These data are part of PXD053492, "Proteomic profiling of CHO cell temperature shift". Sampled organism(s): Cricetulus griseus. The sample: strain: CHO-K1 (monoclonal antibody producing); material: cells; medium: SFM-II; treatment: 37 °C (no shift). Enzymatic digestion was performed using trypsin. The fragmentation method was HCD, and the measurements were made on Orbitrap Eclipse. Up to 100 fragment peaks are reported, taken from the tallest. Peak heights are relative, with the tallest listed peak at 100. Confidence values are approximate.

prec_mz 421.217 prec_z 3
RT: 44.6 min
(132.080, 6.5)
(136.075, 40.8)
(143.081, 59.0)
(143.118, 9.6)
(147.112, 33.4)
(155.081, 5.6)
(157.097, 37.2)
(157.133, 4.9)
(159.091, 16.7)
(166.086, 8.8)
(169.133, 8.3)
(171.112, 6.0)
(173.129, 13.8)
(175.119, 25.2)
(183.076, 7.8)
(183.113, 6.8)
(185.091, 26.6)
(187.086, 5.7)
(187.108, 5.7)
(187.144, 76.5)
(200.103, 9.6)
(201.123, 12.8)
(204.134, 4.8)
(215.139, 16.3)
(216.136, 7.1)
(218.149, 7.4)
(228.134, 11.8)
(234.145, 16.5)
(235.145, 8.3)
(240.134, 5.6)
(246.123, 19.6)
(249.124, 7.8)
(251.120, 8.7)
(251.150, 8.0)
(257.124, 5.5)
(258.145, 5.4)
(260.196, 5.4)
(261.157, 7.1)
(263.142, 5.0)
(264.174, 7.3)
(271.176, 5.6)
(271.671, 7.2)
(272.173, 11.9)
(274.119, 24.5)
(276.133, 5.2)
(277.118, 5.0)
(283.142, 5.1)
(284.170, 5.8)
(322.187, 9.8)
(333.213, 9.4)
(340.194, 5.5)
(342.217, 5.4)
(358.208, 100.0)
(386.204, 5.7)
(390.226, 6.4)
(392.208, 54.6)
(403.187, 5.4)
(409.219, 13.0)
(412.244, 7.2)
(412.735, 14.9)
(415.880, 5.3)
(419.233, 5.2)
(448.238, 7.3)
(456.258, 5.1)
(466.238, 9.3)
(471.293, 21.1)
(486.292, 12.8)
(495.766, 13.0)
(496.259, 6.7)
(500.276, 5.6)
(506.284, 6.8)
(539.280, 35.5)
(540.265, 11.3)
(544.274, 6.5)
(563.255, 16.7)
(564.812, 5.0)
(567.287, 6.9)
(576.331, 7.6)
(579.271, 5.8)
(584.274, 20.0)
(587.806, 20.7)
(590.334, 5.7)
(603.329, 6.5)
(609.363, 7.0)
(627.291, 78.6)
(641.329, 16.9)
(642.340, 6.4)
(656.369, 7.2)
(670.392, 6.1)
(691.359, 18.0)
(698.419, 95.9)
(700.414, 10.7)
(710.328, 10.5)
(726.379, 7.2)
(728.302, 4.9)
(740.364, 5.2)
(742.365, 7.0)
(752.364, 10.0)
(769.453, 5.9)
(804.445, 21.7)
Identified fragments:
- 147.11: y1
- 234.15: y2
- 333.21: y3
- 448.24: y4
- 576.33: y5
- 691.36: y6
- 804.45: y7
- 495.77: y8 2+
- 539.28: y9 2+
- 587.81: y10 2+
- 392.21: y10 3+
- 185.09: b2
- 216.14: y2-H2O
- 157.10: a2
- 159.09: immonium W
Candidates, best first: {"SPSWIDKDVSK": "confident, 99%"}
Theoretical neutral mass: 1260.6350 Da; Matched intensity: 22%; Bonds covered: 10 of 10; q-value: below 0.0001; Observed mass: 1260.629 Da; Stretches of unproven order: none